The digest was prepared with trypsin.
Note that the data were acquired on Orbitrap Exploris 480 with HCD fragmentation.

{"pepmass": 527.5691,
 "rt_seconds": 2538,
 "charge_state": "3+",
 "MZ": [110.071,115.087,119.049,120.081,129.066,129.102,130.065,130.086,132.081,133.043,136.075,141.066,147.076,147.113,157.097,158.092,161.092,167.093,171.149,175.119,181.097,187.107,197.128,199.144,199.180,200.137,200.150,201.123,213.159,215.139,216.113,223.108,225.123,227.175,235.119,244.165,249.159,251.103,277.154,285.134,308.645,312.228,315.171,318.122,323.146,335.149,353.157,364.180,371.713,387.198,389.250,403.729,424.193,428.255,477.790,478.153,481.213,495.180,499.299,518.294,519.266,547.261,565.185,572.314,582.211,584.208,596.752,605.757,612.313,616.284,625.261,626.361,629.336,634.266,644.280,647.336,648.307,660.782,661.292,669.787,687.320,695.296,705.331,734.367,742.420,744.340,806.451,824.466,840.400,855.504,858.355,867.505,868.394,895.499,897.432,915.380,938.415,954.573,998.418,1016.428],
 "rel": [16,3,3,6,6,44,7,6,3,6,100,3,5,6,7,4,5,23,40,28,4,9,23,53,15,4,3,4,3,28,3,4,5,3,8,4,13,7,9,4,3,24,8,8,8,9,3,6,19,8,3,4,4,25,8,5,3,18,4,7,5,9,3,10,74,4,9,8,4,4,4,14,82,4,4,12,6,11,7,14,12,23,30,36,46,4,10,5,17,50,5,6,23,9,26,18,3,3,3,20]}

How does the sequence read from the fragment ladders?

Precursor m/z 527.5691, charge 3+, neutral mass 1579.685 Da.

In the y series, reading runs from the C-terminus and begins at water plus a proton (19.018):
y1 175.119: +156.101 = R
y2 335.149: +160.030 = C(+57.02)
y3 495.180: +160.031 = C(+57.02)
y4 582.211: +87.031 = S
y5 695.296: +113.085 = L/I
y6 858.355: +163.059 = Y
y7 915.380: +57.025 = G
y8 1016.428: +101.048 = T
Subtracting the last y ion from MH+: 564.26 = an unresolved gap

Reading, N- to C-terminus: {564.26}TGYLSC[Carbamidomethyl]C[Carbamidomethyl]R (unresolved stretches are given as masses). L = Leu or Ile.

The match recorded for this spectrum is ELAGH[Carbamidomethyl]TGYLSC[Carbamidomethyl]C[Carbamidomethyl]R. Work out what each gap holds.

ELAGH[Carbamidomethyl] weighs 564.266, for the gap of 564.26.
Peptide mass: 1579.687 Da (calculated).

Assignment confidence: probable
Marked peaks: 110.071 is H immonium, 133.043 is C(cam) immonium, 136.075 is Y immonium, 158.092 is y1-NH3, 175.119 is y1, 215.139 is a2, 225.123 is b2-H2O, 318.122 is y2-NH3, 323.146 is int. AGH[Carbamidomethyl], 335.149 is y2, 353.157 is int. GH[Carbamidomethyl]T, 424.193 is int. AGH[Carbamidomethyl]T, 478.153 is y3-NH3, 495.180 is y3, 547.261 is b5-H2O, 565.185 is y4-NH3, 582.211 is y4, 596.752 is y9-H2O^2+, 605.757 is y9^2+, 625.261 is y10-H2O^2+, 634.266 is y10^2+, 648.307 is b6-H2O, 660.782 is y11-H2O^2+, 669.787 is y11^2+, 695.296 is y5, 705.331 is b7-H2O, 858.355 is y6, 868.394 is b8-H2O, 915.380 is y7, 998.418 is y8-H2O, 1016.428 is y8